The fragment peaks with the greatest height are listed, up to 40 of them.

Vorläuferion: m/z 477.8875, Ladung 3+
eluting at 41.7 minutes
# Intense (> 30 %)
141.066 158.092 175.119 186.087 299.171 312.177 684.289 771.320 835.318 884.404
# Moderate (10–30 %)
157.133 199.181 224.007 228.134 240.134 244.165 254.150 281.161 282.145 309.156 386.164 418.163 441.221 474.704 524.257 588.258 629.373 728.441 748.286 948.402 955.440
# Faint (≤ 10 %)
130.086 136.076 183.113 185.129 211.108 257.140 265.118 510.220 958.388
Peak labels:
* 175.119 = y1
* 312.177 = y2
* 441.221 = y3
* 588.258 = y4
* 748.286 = y5
* 835.318 = y6
* 418.163 = y6²⁺
* 948.402 = y7
* 474.704 = y7²⁺
* 510.220 = y8²⁺
* 186.087 = b2
* 299.171 = b3
* 524.257 = y4-CH4SO
* 684.289 = y5-CH4SO
* 771.320 = y6-CH4SO
* 386.164 = y6-CH4SO²⁺
* 884.404 = y7-CH4SO
* 955.440 = y8-CH4SO
* 281.161 = b3-H2O
* 282.145 = b3-NH3
* 158.092 = a2
* 157.133 = AL-CO internal
* 185.129 = AL internal
* 228.134 = LN internal
Likeliest peptide: NALNALSC(+57.02)M(+15.99)EHR, very strong, 99%
PTMs: carbamidomethylation on C8 and oxidation on M9; Chemical formula: C56H94N20O20S2; Matched intensity: 78%; Backbone bonds with an ion: 10 of 11; From protein: glutamate synthase (ferredoxin) (KK1_032080, A0A151RUY7); Position in protein: 120-131; Order not fixed by the main ion series: N1-A2

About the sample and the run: The sample under study is from Cajanus cajan. Sample conditions: material: leaf. Cleaved with trypsin. Instrument of acquisition: Q Exactive HF.